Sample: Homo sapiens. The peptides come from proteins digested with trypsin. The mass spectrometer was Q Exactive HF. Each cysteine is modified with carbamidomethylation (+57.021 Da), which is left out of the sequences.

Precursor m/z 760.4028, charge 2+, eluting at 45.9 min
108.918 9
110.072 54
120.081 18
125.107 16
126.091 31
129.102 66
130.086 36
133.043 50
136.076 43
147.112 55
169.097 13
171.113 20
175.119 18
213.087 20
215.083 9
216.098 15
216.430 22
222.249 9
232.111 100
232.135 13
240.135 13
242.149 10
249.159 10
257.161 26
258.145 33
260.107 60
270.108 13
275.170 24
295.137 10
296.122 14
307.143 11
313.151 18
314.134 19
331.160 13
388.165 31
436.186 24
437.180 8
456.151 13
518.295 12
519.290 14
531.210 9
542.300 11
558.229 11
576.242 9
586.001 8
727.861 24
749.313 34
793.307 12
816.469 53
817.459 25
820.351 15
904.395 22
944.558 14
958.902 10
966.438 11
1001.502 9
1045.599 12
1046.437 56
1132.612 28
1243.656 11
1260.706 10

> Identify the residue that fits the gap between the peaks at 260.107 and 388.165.
Between the peaks lies a gap of 128.058, matching glutamine (Q), for which the residue mass is 128.059.

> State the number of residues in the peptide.
Residues: 13.

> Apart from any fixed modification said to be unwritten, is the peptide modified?
Modifications to report: none.

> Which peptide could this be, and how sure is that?
1) CVQSTKPSLMIQK | 99%

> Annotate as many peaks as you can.
129.102 y1-18, 130.086 y1-17, 133.043 a1, 147.112 y1, 232.111 a2, 257.161 y2-18, 258.145 y2-17, 260.107 b2, 275.170 y2, 388.165 b3, 519.290 y4, 542.300 int(PSLMI), 558.229 b5-18, 576.242 b5, 816.469 y7, 944.558 y8, 1001.502 b9, 1045.599 y9, 1243.656 y11-17, 1260.706 y11

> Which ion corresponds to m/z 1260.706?
The peak at m/z 1260.706 comes from y11, that is, the last 11 residues (QSTKPSLMIQK), charge 1+.